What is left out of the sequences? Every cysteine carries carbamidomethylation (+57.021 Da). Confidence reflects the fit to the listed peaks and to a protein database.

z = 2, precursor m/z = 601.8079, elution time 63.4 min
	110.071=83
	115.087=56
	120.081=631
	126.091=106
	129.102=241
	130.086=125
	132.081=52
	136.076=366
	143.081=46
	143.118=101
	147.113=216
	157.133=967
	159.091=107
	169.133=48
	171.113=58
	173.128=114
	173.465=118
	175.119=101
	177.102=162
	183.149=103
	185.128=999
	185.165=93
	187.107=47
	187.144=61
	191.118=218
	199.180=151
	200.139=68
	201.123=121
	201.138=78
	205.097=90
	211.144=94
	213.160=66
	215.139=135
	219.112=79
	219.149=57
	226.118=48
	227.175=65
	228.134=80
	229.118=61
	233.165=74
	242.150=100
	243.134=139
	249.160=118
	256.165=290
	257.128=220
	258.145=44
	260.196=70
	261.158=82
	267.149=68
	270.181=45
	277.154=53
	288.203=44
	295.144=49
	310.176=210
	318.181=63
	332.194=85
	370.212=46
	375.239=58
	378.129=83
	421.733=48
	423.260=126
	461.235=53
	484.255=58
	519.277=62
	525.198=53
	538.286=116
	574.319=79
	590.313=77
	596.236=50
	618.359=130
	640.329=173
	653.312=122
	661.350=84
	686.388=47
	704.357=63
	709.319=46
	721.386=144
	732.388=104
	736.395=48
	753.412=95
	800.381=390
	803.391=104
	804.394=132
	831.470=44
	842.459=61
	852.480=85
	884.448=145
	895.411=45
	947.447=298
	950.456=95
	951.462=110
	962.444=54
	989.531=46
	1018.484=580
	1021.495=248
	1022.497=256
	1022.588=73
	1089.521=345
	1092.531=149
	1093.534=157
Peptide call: IAAFFDDLYK
Chance of being right: 0.99
Modifications: none; Chemical formula: C59H83N11O16; Theoretical neutral mass: 1201.6019 Da; Measured neutral mass: 1201.601 Da; Order not fixed by the main ion series: none
Marked peaks: y1 (147.113), y2 (310.176), y3 (423.260), y4 (538.286), y5 (653.312), y6 (800.381), y7 (947.447), y8 (1018.484), y9 (1089.521), b2 (185.128), b3 (256.165), y1-H2O (129.102), y1-NH3 (130.086), a2 (157.133), int(AA-CO) (115.087), int(AA) (143.081), int(AF-CO) (191.118), int(DL-CO) (201.123), int(AF) (219.112), int(DL) (229.118), int(LY-CO) (249.160), int(FF-CO) (267.149), int(LY) (277.154), int(FF) (295.144), int(FDD) (378.129), int(FFDD) (525.198), imm. F (120.081), imm. Y (136.076)

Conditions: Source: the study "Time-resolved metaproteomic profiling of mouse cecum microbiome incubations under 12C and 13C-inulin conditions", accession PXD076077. Proteins were subjected to digestion with trypsin. The fragmentation method was HCD, and the measurements were made on Orbitrap Fusion.